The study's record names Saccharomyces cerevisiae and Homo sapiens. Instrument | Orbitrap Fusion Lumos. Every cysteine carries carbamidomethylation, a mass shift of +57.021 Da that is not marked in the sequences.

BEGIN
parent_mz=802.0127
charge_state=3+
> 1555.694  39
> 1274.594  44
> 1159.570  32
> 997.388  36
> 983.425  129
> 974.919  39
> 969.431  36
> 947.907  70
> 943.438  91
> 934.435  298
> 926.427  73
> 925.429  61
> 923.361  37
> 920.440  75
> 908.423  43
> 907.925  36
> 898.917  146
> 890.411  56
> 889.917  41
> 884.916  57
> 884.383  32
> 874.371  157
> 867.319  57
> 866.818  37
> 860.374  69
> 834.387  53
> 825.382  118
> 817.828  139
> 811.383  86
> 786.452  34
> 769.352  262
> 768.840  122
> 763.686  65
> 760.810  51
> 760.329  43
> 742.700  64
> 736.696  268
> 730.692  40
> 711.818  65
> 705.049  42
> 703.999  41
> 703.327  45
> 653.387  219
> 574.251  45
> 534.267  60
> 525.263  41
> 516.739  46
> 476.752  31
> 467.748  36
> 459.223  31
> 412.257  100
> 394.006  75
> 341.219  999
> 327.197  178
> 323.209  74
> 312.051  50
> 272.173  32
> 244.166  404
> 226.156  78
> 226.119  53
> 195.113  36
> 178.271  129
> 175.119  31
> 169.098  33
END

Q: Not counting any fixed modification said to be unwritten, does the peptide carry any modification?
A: Yes; phosphorylation on T5 and phosphorylation on S7.

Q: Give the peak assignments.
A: 244.17 = y2, 341.22 = y3, 412.26 = y4, 786.45 = y7, 1159.57 = y10, 1274.59 = y11, 866.82 = b13++, 923.36 = b14++, 226.16 = y2-H2O, 323.21 = y3-H2O, 1555.69 = y14-H3PO4, 653.39 = b5-H3PO4, 327.20 = b5-H3PO4++, 459.22 = b7-H3PO4++, 516.74 = b8-H3PO4++, 574.25 = b9-H3PO4++, 760.81 = b12-H3PO4++, 817.83 = b13-H3PO4++, 874.37 = b14-H3PO4++, 947.91 = b15-H3PO4++, 983.43 = b16-H3PO4++, 769.35 = precursor-H3PO4+++, 169.10 = int. AP, 195.11 = int. PP, 867.32 = b13++ M+1

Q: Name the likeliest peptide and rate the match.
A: KERRT[+79.9663]PS[+79.9663]DDEEDNLFAPPK (high)

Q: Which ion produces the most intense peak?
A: Peak m/z 341.219 -> y3: the last 3 residues (PPK), charge 1+.

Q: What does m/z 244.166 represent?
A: The ion observed at m/z 244.166 is y2. It represents the last 2 residues (PK), charge 1+.

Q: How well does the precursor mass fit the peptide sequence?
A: The theoretical value, m/z 802.0121, yields a relative error of +0.7 ppm.

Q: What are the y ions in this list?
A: y2, y3, y4, y7, y10 and y11.